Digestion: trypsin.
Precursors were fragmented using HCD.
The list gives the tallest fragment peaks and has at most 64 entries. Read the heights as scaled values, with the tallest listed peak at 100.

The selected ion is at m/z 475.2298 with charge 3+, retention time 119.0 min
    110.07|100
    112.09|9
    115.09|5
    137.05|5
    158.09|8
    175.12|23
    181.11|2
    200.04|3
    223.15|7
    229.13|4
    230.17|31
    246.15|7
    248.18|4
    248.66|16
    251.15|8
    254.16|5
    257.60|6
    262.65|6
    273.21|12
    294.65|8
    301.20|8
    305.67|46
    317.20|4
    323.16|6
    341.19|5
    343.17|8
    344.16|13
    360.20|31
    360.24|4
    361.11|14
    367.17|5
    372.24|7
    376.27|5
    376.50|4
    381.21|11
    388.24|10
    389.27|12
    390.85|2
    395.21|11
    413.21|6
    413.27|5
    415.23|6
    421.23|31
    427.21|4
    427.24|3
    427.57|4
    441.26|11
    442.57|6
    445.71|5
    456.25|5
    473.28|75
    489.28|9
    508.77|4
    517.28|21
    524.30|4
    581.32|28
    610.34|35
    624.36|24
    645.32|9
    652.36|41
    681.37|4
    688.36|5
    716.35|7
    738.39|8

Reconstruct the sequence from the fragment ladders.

Taking the precursor at m/z 475.2298 with its charge of 3+, we get a neutral mass of 1422.668 Da.

Reading from the C-terminal end, the y series starts at water plus a proton (19.018):
y1 175.12: +156.10 = R
y2 246.15: +71.03 = A
y3 360.20: +114.05 = N
y4 473.28: +113.08 = L/I
y5 610.34: +137.06 = H
y6 681.37: +71.03 = A
y7 738.39: +57.02 = G
From the last y ion to the intact peptide (MH+): 685.28 = a gap, left open

b series (read from the N-terminus; start 1.007, a proton):
b1 301.20: +300.19 = A with the terminal +229.16
b2 372.24: +71.04 = A

b 372.24 plus y 738.39 differs from the neutral mass plus two protons by 314.05 = a gap, left open

Partial sequence: (+229.16)-AA[gap 314.05]GAHLNAR. I and L are not distinguished.

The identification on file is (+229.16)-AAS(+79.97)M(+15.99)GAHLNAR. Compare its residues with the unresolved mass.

314.05 = S(+79.97)M(+15.99) (calculated 314.034)
Whole peptide: calculated 1422.664 Da, measured 1422.668.

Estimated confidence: near certain, 99%
Identified fragments: 175.12 [y1 +R], 246.15 [y2 +A], 360.20 [y3 +N], 473.28 [y4 +L], 610.34 [y5 +H], 305.67 [y5++], 681.37 [y6 +A], 341.19 [y6++], 738.39 [y7 +G], 301.20 [b1 +(+229.16)-A], 372.24 [b2 +A], 158.09 [y1-NH3], 229.13 [y2-NH3], 343.17 [y3-NH3], 456.25 [y4-NH3], 441.26 [b3-H3PO4], 645.32 [b5-H3PO4], 716.35 [b6-H3PO4], 427.21 [b7-H3PO4++], 273.21 [a1], 442.57 [p-H3PO4+++], 223.15 [int HL-CO], 251.15 [int HL], 110.07 [immonium H], 112.09 [immonium R-NH3], 230.17 [whole tag]